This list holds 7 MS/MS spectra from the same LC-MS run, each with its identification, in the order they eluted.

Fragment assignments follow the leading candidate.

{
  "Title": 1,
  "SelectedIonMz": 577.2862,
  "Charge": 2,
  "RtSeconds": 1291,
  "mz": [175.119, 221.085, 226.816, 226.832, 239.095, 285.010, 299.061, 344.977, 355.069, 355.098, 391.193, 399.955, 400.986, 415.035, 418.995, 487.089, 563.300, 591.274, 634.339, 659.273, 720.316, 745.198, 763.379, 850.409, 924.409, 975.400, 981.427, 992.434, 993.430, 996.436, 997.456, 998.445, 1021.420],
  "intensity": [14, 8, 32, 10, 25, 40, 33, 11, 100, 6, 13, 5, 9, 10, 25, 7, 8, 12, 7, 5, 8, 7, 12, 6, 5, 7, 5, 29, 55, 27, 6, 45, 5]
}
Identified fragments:
175.119  y1
391.193  y3
763.379  b4
591.274  y5
563.300  b2
720.316  y6
634.339  b3
850.409  b5
ID: [TMTpro]-EEAESER
Estimated confidence: 90%
From protein: Uncharacterized protein (Bd2697, Q6MJS2)
Species: Bdellovibrio bacteriovorus
Precursor neutral mass: 1152.558 Da

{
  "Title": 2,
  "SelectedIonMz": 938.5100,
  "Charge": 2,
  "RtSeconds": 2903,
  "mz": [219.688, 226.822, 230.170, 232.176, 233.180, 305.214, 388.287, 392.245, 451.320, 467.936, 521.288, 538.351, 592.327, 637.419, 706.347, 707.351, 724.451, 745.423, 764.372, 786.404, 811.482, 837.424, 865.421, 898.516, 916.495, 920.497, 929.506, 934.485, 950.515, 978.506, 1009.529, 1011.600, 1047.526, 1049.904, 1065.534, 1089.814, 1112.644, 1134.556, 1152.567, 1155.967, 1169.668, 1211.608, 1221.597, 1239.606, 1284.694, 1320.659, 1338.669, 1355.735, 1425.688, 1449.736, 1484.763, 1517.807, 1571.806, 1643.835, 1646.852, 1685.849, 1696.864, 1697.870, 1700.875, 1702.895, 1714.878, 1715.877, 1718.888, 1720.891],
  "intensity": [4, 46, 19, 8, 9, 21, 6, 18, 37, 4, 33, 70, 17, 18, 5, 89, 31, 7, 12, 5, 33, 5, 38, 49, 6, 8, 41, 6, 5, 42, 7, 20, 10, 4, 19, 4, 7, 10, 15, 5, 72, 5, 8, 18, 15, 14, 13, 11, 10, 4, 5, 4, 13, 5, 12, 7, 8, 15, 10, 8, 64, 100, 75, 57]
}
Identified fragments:
707.351  b4
1169.668  y9
538.351  y2
898.516  y6
978.506  b7
929.506  precursor-H2O++
865.421  b6
451.320  y1
521.288  b2
811.482  y5
724.451  y4
305.214  whole tag
1011.600  y7
1065.534  b8
1239.606  b10
637.419  y3
392.245  b1
592.327  b3
1284.694  y10
1152.567  b9
1320.659  b11-H2O
1338.669  b11
764.372  b5
1355.735  y11
1425.688  b12
1047.526  b8-H2O
1134.556  b9-H2O
1221.597  b10-H2O
1112.644  y8
1484.763  y12
1211.608  a10
837.424  a6
950.515  a7
ID: [TMTpro]-SEADGTLSSSVSK[TMTpro]
Estimated confidence: 99%
From protein: Aspartate--tRNA(Asp/Asn) ligase (aspS, Q6MI59)
Species: Bdellovibrio bacteriovorus
Precursor neutral mass: 1875.005 Da

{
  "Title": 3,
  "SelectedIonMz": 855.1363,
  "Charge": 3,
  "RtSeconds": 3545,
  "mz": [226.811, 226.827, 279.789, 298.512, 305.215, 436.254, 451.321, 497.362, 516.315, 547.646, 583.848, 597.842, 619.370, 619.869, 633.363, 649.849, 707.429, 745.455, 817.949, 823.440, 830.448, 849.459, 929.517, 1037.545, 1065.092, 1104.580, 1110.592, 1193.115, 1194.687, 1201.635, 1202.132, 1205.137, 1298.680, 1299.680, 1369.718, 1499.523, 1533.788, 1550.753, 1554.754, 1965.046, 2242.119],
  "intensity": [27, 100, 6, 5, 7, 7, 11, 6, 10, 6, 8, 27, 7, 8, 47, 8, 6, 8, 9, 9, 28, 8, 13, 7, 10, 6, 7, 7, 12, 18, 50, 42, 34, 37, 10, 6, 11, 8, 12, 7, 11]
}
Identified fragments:
633.363  b5++
1299.680  y14 isotope
1298.680  y14
830.448  y9
597.842  b4++
1201.635  y13
929.517  y10
1194.687  b4
1065.092  b15-H2O++
1369.718  y15
516.315  b3++
817.949  b9++
849.459  precursor-NH3+++
649.849  y14++
305.215  whole tag
436.254  b1
ID: [TMTpro]-MK[TMTpro]YYAPGTNVGGTVVGGQR
Estimated confidence: 90%
From protein: Outer membrane protein beta-barrel domain-containing protein (Bd1475, Q6MMZ4)
Species: Bdellovibrio bacteriovorus
Precursor neutral mass: 2562.387 Da

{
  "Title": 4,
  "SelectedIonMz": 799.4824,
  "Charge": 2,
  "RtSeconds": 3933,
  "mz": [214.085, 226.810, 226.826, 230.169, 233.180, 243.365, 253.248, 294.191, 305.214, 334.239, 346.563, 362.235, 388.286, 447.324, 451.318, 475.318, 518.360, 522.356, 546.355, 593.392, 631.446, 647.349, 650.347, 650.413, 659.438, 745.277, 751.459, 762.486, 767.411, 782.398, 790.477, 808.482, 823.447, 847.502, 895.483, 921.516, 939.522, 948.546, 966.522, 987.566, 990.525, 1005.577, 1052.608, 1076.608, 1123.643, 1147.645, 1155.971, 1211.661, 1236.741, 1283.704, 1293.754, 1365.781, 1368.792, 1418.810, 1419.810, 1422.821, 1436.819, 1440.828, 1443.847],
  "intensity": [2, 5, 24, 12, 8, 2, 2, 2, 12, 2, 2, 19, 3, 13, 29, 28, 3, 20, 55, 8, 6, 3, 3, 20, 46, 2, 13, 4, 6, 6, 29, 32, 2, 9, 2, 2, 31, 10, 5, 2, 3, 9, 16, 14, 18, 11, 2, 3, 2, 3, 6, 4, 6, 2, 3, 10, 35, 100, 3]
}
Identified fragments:
546.355  b3
659.438  b4
808.482  y6
939.522  y7
790.477  b5
451.318  y1
475.318  b2
650.413  y4
522.356  y2
362.235  b1
1123.643  y9
1052.608  y8
1076.608  b9
751.459  y5
447.324  a2
305.214  whole tag
1147.645  b10
948.546  b7
1005.577  b8
847.502  b6
593.392  y3
631.446  a4
762.486  a5
518.360  a3
987.566  b8-H2O
334.239  a1
921.516  y7-H2O
ID: [TMTpro]-GIAIMGTGAAK[TMTpro]
Estimated confidence: 99%
From protein: Cell division protein FtsZ (ftsZ, Q6MIG9)
Species: Bdellovibrio bacteriovorus
Precursor neutral mass: 1596.950 Da

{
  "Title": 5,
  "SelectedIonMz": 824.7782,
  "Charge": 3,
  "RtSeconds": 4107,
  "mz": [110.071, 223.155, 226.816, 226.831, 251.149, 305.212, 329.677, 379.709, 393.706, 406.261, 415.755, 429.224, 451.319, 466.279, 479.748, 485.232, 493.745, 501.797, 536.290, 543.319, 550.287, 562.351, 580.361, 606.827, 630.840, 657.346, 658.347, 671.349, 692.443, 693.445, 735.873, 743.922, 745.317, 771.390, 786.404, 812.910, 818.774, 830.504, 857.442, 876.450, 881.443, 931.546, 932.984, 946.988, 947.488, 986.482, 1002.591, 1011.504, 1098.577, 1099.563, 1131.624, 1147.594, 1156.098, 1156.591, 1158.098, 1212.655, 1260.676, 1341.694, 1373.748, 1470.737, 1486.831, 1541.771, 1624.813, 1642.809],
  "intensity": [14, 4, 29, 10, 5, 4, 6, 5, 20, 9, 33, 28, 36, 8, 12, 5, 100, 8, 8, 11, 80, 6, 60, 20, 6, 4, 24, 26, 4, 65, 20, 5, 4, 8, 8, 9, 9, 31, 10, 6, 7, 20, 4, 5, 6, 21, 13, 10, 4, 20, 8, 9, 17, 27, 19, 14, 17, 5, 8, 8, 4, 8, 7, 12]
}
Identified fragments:
493.745  b6++
550.287  b7++
693.445  y3
580.361  y2
451.319  y1
415.755  y4++
830.504  y4
429.224  b5++
671.349  b9++
658.347  b3
986.482  b6
735.873  b10++
931.546  y5
606.827  b8++
1099.563  b7
393.706  b4++
1260.676  y8
1212.655  b8
110.071  immonium H
1002.591  y6
1642.809  b12
543.319  b2
857.442  b5
1011.504  b15++
818.774  precursor-H2O+++
406.261  b1
812.910  b12-H2O++
1131.624  y7
786.404  b4
1470.737  b10
771.390  b11++
1541.771  b11
1373.748  y9
466.279  y5++
501.797  y6++
1624.813  b12-H2O
881.443  b13-H2O++
947.488  b14++ isotope
562.351  y2-H2O
329.677  b3++
630.840  y8++
1341.694  b9
946.988  b14++
485.232  b6-NH3++
743.922  y10++
251.149  HL internal
223.155  HL-CO internal
305.212  whole tag
1486.831  y10
ID: [TMTpro]-THDQAELIEEATHLEK[TMTpro]
Estimated confidence: 99%
From protein: Magnesium transporter MgtE (mgtE, Q6MK67)
Species: Bdellovibrio bacteriovorus
Precursor neutral mass: 2471.313 Da

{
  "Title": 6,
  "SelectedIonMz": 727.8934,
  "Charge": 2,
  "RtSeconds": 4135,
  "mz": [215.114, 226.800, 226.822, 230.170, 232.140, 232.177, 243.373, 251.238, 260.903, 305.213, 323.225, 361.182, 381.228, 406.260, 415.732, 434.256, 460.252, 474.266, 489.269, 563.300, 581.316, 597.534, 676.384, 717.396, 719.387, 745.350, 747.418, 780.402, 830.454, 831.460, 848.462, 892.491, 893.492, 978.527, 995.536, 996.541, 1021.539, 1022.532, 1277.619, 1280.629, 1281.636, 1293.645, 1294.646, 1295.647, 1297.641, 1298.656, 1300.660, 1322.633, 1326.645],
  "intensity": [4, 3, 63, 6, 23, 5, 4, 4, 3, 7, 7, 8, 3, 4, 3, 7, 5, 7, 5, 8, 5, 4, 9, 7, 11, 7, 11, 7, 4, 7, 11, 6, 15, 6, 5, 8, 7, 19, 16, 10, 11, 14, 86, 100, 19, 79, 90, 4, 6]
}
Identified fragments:
232.140  y2
747.418  b4
848.462  b5
719.387  precursor-NH3++
676.384  b3
361.182  y3
563.300  b2
434.256  b1
1021.539  y9
305.213  whole tag
892.491  y8
460.252  y4
995.536  b6
830.454  b5-H2O
215.114  y2-NH3
406.260  a1
ID: [TMTpro]-EELATFVEGR
Estimated confidence: 99%
From protein: Activator of Hsp90 ATPase homologue 1/2-like C-terminal domain-containing protein (Bd3667, Q6MH87)
Species: Bdellovibrio bacteriovorus
Precursor neutral mass: 1453.772 Da

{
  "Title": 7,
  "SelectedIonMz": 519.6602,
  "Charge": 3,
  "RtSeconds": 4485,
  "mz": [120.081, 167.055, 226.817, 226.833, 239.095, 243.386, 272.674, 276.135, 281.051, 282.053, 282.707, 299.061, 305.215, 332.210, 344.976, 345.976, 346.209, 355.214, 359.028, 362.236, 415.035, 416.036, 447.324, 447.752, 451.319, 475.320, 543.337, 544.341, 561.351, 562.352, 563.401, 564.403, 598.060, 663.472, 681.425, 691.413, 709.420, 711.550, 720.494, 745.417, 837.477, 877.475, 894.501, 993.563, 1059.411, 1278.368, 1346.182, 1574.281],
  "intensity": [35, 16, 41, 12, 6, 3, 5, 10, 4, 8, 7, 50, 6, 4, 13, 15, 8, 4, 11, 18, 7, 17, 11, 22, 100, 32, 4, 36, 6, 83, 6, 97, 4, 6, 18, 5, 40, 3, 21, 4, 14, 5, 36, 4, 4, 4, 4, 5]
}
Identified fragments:
451.319  y1
564.403  y2
562.352  b3
709.420  b4
544.341  b3-H2O
894.501  b6
120.081  immonium F
475.320  b2
720.494  y4
681.425  a4
362.236  b1
837.477  b5
447.324  a2
276.135  FQ internal
282.707  y2++
305.215  whole tag
663.472  y3
691.413  b4-H2O
877.475  b6-NH3
993.563  b7
ID: [TMTpro]-GISFQGVIK[TMTpro]
Estimated confidence: 99%
From protein: Cell wall surface anchor family protein (Bd2439, Q6MKF5)
Species: Bdellovibrio bacteriovorus
Precursor neutral mass: 1555.959 Da

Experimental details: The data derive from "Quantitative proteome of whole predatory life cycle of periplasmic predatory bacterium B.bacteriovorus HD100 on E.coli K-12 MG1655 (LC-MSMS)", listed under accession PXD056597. Source species: Bdellovibrio bacteriovorus HD100. Peptides were produced with trypsin as the protease. Instrument | Orbitrap Fusion Lumos.